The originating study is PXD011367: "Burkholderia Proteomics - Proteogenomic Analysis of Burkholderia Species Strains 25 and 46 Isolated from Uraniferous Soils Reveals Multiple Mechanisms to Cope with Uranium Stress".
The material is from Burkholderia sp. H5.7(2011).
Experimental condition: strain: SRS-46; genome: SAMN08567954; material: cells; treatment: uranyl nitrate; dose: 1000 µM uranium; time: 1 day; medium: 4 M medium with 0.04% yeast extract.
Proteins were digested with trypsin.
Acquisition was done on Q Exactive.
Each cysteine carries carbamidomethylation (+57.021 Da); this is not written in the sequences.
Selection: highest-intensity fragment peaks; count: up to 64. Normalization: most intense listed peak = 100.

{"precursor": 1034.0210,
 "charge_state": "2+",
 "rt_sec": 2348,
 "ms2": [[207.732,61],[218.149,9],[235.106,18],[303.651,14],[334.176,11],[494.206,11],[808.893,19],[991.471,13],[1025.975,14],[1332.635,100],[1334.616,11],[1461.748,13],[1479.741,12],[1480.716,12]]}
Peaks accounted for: 1332.635: y12; 235.106: b2; 494.206: b4; 334.176: b3; 218.149: y2
Candidate: AYVCLKPGQEINFEAEAK
Confidence: 0.90
PTMs: only the fixed ones
Explained intensity: 47%
Bonds covered: 5 of 17
Source protein: Large ribosomal subunit protein uL23 (rplW, A0A081V0Y4)
Measured neutral mass: 2066.027 Da
Residues the ladder does not order: A1-Y2, L5-K6, P7-E16, A17-K18